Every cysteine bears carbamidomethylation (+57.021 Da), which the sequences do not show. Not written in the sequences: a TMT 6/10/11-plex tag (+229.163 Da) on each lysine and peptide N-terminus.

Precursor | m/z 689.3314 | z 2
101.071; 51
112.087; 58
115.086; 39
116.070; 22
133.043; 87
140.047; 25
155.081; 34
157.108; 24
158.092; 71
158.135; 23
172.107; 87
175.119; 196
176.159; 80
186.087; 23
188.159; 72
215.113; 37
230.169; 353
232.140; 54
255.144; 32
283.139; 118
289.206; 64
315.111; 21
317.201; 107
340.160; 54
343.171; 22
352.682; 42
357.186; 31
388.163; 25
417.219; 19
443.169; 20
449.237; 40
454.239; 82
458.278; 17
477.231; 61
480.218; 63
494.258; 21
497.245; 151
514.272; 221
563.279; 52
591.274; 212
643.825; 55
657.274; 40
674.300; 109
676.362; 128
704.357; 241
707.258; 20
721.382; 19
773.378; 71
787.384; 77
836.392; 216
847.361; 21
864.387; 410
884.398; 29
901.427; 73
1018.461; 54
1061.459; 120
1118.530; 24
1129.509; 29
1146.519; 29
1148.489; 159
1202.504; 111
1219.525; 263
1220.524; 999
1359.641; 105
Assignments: [(101.071, "imm. Q"), (112.087, "imm. R-NH3"), (133.043, "imm. C(cam)"), (155.081, "internal PG"), (157.108, "y1-H2O"), (158.092, "y1-NH3"), (175.119, "y1"), (186.087, "internal GQ"), (215.113, "y2-NH3"), (230.169, "tag ion"), (232.140, "y2"), (283.139, "internal PGQ"), (289.206, "a1"), (315.111, "internal CPG"), (317.201, "b1"), (340.160, "internal PGQG"), (343.171, "y3-NH3"), (388.163, "internal CNL"), (417.219, "y4"), (443.169, "internal CPGQ"), (449.237, "a2"), (477.231, "b2"), (497.245, "y5-NH3"), (514.272, "y5"), (563.279, "a3"), (591.274, "b3"), (657.274, "y6-NH3"), (674.300, "y6"), (676.362, "a4"), (704.357, "b4"), (787.384, "y7"), (836.392, "a5"), (847.361, "b5-NH3"), (864.387, "b5"), (884.398, "y8-NH3"), (901.427, "y8"), (1018.461, "b7"), (1061.459, "y9"), (1118.530, "a8"), (1146.519, "b8")]
Call: SCNLCPGQGR
Match confidence: 0.99
Mods: only the fixed ones
Chemical formula: C51[13C]4H93N18[15N]O18S2
Precursor mass error: -0.7 ppm
Intensity explained: 60%
Bond coverage: 9 of 9
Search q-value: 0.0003
Neutral mass: 1376.648 Da
Residues the ladder does not order: none

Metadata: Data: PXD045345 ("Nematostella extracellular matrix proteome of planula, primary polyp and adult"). The origin of the sample is Nematostella vectensis. The study defines the extracellular matrix proteome (matrisome) of the sea anemone Nematostella vectensis and how it changes across life stages. Decellularized mesoglea from planula larvae (3 dpf), primary polyps (10 dpf) and adults was analysed in biological triplicates by TMT9plex quantitative proteomics with high pH fractionation. The sample: material: decellularized mesoglea (extracellular matrix). Digested with trypsin. The instrument was Q Exactive.